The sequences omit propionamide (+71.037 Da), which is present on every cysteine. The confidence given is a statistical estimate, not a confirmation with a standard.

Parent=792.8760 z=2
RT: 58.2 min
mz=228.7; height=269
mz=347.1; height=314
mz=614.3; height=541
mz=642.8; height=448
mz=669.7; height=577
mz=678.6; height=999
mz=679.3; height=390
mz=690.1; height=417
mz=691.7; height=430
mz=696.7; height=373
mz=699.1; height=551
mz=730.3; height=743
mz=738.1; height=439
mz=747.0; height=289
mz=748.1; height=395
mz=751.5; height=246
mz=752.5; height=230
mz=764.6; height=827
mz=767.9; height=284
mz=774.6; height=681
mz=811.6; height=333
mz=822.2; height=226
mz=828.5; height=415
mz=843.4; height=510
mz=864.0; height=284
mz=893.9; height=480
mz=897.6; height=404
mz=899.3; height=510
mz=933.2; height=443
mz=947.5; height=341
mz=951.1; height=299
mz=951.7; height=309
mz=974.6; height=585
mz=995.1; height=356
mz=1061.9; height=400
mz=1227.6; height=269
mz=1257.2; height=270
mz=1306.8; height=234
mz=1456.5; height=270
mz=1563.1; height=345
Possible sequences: {"VEEIYEMTEADKK": "99%"}
Modified residues: none; Precursor mass error: -0.9 ppm; Matched intensity: 8%; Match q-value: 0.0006; From protein: Sulfate adenylyltransferase (sat, A0ABQ0EAQ0); Species: Desulfovibrio falkowii; Neutral mass: 1583.737 Da
What each peak is: y_10^2 (614.3); y_7 (822.2); y_8 (951.7); y_10 (1227.6)

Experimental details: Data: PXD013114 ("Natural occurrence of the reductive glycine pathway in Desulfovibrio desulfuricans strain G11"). The analysed material came from Desulfovibrio falkowii. Tests whether Desulfovibrio desulfuricans strain G11 fixes CO2 through the reductive glycine pathway. Label-free proteomes of cells grown autotrophically (H2/CO2/sulphate) were compared with cells grown heterotrophically with added acetate (acetate/H2/CO2/sulphate), in biological replicates; only two heterotrophic runs are in this set. Sample details: strain: G11 (DSM 7057); material: cells; medium: heterotrophic (acetate/H2/CO2/sulphate); time: late exponential phase. enzyme=trypsin. MS2 spectra: CID, acquired on LTQ Orbitrap. The fragment scans are low resolution (about ±0.5 m/z).